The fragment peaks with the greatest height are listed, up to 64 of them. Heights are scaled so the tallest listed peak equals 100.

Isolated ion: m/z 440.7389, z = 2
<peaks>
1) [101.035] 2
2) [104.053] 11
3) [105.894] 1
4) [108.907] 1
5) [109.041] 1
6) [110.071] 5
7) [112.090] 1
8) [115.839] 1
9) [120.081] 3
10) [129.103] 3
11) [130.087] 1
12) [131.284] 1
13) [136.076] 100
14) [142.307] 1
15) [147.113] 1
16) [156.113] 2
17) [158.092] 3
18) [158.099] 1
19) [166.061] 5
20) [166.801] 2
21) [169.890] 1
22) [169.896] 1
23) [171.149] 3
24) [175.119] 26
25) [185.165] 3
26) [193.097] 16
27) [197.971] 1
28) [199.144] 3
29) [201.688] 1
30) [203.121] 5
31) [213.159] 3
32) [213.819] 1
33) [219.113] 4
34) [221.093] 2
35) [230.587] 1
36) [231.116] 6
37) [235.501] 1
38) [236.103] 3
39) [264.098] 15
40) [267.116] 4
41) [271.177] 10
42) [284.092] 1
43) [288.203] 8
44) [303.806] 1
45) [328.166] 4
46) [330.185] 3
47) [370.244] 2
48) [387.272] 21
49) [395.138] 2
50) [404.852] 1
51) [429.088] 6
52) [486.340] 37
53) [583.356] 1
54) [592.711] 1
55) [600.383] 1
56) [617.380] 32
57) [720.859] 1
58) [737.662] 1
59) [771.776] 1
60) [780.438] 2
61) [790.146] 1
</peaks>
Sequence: [Carbamyl]-GYMVVLR (99%)
Mods: carbamylation on the N-terminus | Monoisotopic mass: 879.4637 Da | Mass error: -0.5 ppm | Explained intensity: 77% | Cleavages seen: 6 of 6 | From protein: Cytochrome b-245 chaperone 1 (CYBC1, Q9BQA9) | Species: Homo sapiens | Observed mass: 879.463 Da | Residues the ladder does not order: none
Labelled peaks:
mz,ion
136.076,imm(Y)
486.340,y4
617.380,y5
175.119,y1
387.272,y3
264.098,b2
104.053,imm(M)
271.177,y2-NH3
288.203,y2
231.116,int. MV
203.121,int. MV-CO
213.159,int. VL
158.092,y1-NH3
330.185,int. MVV
236.103,a2
199.144,int. VV
185.165,int. VL-CO
171.149,int. VV-CO
370.244,y3-NH3
101.035,b1
780.438,y6
395.138,b3

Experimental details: Taxonomy: Homo sapiens. The sample: clinical group: histologically normal; time: adult; material: CD4+ T cells; extract: basic reversed-phase peptide fractionation; method: basic reversed-phase fractionation, LTQ Orbitrap Velos; fraction: 23. Digestion protease: trypsin. Fragmentation mode: HCD.